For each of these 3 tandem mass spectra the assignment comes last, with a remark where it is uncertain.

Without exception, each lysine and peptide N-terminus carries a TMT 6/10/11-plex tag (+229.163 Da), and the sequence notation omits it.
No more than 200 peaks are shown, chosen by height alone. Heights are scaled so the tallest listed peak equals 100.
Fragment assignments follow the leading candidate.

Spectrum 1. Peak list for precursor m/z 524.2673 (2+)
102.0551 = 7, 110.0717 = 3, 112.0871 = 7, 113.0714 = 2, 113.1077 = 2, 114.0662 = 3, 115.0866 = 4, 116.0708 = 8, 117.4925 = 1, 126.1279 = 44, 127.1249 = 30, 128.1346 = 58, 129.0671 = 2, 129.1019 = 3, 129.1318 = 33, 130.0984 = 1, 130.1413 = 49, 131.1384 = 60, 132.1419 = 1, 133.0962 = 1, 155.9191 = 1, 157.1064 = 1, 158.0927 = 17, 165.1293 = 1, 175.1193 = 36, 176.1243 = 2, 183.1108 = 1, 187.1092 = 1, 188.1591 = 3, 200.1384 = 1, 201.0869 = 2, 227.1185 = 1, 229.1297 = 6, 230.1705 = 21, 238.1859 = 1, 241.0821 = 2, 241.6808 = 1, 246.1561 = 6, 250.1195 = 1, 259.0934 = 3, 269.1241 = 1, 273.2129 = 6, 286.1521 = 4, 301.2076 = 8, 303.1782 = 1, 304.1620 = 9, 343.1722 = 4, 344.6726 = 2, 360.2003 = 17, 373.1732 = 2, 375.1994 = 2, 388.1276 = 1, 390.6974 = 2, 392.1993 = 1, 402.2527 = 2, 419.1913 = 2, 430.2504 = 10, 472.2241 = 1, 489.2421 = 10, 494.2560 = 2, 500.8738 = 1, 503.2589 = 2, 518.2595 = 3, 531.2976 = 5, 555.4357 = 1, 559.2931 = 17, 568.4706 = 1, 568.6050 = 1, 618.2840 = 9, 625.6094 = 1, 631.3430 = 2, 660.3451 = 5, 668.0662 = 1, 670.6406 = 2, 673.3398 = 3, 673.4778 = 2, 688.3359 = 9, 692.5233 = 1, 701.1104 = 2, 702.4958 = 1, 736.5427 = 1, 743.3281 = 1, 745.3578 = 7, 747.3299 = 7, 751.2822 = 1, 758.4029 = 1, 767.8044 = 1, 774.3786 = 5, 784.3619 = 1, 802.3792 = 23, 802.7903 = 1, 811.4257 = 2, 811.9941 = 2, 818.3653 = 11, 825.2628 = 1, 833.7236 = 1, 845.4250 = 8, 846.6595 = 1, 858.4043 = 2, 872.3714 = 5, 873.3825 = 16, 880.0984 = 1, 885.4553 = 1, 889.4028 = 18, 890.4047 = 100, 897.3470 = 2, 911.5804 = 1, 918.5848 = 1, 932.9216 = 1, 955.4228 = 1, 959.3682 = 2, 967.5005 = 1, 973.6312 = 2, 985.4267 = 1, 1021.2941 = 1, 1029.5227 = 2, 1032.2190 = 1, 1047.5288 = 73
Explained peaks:
y1 +R: 175.1193
y2 +A: 246.1561
y3 +G: 303.1782
y4 +G: 360.2003
y5 +E: 489.2421
y6 +E: 618.2840
y7 +E: 747.3299
b1 +A: 301.2076
b2 +E: 430.2504
b3 +E: 559.2931
b4 +E: 688.3359
b5 +G: 745.3578
b6 +G: 802.3792
y1-NH3: 158.0927
y2-NH3: 229.1297
y3-NH3: 286.1521
y4-NH3: 343.1722
b6-H2O: 784.3619
a1: 273.2129
a2: 402.2527
a3: 531.2976
a4: 660.3451
a6: 774.3786
precursor: 1047.5288
Imm-E: 102.0551
Imm-R-NH3: 112.0871
intact tag: 230.1705
tag reporter: 126.1279
tag reporter: 127.1249
tag reporter: 128.1346
tag reporter: 129.1318
tag reporter: 130.1413
tag reporter: 131.1384
tag reporter M+1: 132.1419
y1 M+1: 176.1243
Call: AEEEGGAR
Confidence: 95%
Monoisotopic mass: 1046.5195 Da | Matched intensity: 67% | Bond coverage: 7 of 7

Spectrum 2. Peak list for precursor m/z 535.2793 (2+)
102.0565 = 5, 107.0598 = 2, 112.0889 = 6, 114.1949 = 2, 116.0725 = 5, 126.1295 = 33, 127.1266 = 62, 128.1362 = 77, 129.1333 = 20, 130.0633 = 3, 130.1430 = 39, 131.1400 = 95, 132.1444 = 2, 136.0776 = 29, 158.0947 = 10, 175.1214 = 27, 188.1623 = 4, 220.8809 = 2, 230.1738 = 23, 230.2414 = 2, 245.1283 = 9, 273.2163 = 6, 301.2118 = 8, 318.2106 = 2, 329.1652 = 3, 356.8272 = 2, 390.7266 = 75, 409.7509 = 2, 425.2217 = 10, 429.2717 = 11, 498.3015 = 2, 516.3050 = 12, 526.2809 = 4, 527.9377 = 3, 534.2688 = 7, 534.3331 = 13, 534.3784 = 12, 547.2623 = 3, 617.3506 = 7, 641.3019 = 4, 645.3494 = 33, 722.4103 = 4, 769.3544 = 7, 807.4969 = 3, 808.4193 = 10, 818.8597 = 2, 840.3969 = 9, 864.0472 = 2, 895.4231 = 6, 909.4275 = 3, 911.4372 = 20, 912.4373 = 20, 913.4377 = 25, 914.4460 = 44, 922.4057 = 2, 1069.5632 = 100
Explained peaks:
y1 +R: 175.1214
y3 +YS: 425.2217
y5 +SE: 641.3019
y6 +Q: 769.3544
b1 +A: 301.2118
b2 +Q: 429.2717
b3 +S: 516.3050
b4 +E: 645.3494
b5 +Y: 808.4193
y1-NH3: 158.0947
y2-NH3: 245.1283
a1: 273.2163
a4: 617.3506
precursor-H2O 2+: 526.2809
precursor: 1069.5632
Imm-E: 102.0565
Imm-R-NH3: 112.0889
Imm-Y: 136.0776
intact tag: 230.1738
tag reporter: 126.1295
tag reporter: 127.1266
tag reporter: 128.1362
tag reporter: 129.1333
tag reporter: 130.1430
tag reporter: 131.1400
tag reporter M+1: 132.1444
Call: AQSEYSR
Confidence: 80%

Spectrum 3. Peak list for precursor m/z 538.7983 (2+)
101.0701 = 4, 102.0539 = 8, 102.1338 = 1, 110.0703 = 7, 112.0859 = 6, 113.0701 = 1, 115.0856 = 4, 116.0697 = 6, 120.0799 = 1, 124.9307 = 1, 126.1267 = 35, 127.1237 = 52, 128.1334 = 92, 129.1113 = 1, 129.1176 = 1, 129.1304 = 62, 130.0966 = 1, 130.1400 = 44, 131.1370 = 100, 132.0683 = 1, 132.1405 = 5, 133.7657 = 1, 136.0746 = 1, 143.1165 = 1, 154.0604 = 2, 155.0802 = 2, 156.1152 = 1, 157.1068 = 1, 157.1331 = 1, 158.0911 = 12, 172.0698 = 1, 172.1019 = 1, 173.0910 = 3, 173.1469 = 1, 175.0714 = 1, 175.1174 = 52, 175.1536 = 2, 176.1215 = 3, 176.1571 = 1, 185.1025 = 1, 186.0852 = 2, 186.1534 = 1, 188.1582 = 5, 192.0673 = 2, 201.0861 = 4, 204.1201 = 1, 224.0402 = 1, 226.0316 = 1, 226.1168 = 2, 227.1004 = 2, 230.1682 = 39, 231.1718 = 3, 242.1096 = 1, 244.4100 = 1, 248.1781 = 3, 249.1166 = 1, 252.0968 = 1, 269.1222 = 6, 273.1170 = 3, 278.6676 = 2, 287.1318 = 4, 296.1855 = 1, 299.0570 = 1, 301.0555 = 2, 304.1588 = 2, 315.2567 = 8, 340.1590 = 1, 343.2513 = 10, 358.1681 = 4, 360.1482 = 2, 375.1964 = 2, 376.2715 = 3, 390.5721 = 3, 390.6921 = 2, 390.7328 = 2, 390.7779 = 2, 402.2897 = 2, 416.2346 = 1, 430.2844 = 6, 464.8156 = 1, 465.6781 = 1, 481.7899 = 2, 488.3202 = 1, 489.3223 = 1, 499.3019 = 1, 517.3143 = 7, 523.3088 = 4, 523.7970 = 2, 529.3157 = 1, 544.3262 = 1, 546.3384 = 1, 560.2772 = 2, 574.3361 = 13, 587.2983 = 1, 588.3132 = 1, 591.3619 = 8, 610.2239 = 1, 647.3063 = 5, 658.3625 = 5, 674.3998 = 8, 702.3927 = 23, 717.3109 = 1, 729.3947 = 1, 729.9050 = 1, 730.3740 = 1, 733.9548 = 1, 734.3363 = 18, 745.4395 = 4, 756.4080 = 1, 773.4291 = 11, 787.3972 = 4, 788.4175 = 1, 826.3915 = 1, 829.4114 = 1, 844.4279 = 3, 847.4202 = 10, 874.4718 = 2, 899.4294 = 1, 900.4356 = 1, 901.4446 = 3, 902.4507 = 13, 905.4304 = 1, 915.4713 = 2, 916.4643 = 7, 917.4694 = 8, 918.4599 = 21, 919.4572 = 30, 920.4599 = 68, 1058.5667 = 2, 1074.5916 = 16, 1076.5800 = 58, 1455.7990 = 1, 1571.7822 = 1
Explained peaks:
y1 +R: 175.1174
y2 +E: 304.1588
y3 +A: 375.1964
y5 +GQ: 560.2772
y6 +S: 647.3063
y7 +S: 734.3363
b1 +L: 343.2513
b2 +S: 430.2844
b3 +S: 517.3143
b4 +G: 574.3361
b5 +Q: 702.3927
b6 +A: 773.4291
y1-H2O: 157.1068
y1-NH3: 158.0911
y2-NH3: 287.1318
y3-NH3: 358.1681
y7-NH3: 717.3109
b3-H2O: 499.3019
b6-NH3: 756.4080
a1: 315.2567
a2: 402.2897
a3: 489.3223
a4: 546.3384
a5: 674.3998
a6: 745.4395
precursor: 1076.5800
SGQ internal: 273.1170
SSGQ internal: 360.1482
Imm-Q: 101.0701
Imm-E: 102.0539
Imm-R-NH3: 112.0859
Imm-R: 129.1113
intact tag: 230.1682
tag reporter: 126.1267
tag reporter: 127.1237
tag reporter: 128.1334
tag reporter: 129.1304
tag reporter: 130.1400
tag reporter: 131.1370
tag reporter M+1: 132.1405
y1 M+1: 176.1215
intact tag M+1: 231.1718
Call: LSSGQAER
Confidence: 90%
Monoisotopic mass: 1075.5825 Da | Matched intensity: 69% | Bond coverage: 7 of 7

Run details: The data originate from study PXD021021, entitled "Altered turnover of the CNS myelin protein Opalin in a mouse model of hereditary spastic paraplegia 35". The sample analysed here came from Mus musculus. Recorded for this sample: material: brain myelin; mixed conditions: wild type and FA2H knockout at 6, 13 and 17 months. Proteins were digested with trypsin. Which instrument? LTQ Orbitrap Velos. Peaks come from MaxQuant's processed lists, in which most multiply charged fragments are given as 1+.